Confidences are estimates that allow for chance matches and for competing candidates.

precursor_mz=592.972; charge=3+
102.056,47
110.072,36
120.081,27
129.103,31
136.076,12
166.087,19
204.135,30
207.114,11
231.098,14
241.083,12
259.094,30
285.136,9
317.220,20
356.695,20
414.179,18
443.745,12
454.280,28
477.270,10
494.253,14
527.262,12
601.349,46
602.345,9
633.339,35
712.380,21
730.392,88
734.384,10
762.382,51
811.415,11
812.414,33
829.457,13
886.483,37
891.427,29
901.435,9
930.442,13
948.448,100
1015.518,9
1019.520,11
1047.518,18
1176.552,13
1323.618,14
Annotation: 102.06 is immonium E | 110.07 is immonium H | 120.08 is immonium F | 129.10 is y1-H2O | 136.08 is immonium Y | 204.14 is y2 | 207.11 is a2 | 231.10 is int. EE-CO | 241.08 is int. EE-H2O | 259.09 is int. EE | 285.14 is int. FH | 317.22 is y3 | 356.70 is y6-H2O(2+) | 414.18 is int. EFH | 443.75 is y8(2+) | 454.28 is y4 | 527.26 is int. EFHL | 601.35 is y5 | 633.34 is b5 | 712.38 is y6-H2O | 730.39 is y6 | 734.38 is a6 | 762.38 is b6 | 829.46 is y7 | 886.48 is y8 | 891.43 is b7 | 930.44 is b8-H2O | 948.45 is b8 | 1015.52 is y9 | 1019.52 is a9 | 1047.52 is b9 | 1176.55 is b10 | 1323.62 is b11
Potential peptides:
  AYRLEEEGVEFHLGK (high)
Modifications: none
Formula: C80H121N21O25
Matched intensity: 89%
Cleavages seen: 9 of 14
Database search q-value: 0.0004
Measured neutral mass: 1775.894 Da
Cleavage: one end was not made by the enzyme
Order not shown by the fragments: A1-E5, G14-K15

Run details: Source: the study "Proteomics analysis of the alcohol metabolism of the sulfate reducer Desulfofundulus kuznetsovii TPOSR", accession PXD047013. The sample was obtained from Desulfofundulus sp. TPOSR. The sample: strain: TPOSR (DSM 110707); genome: GCF_011393055.1; material: cells; time: mid-exponential phase. The digesting enzyme was trypsin. Fragment spectra were generated by HCD and measured on Orbitrap Exploris 480.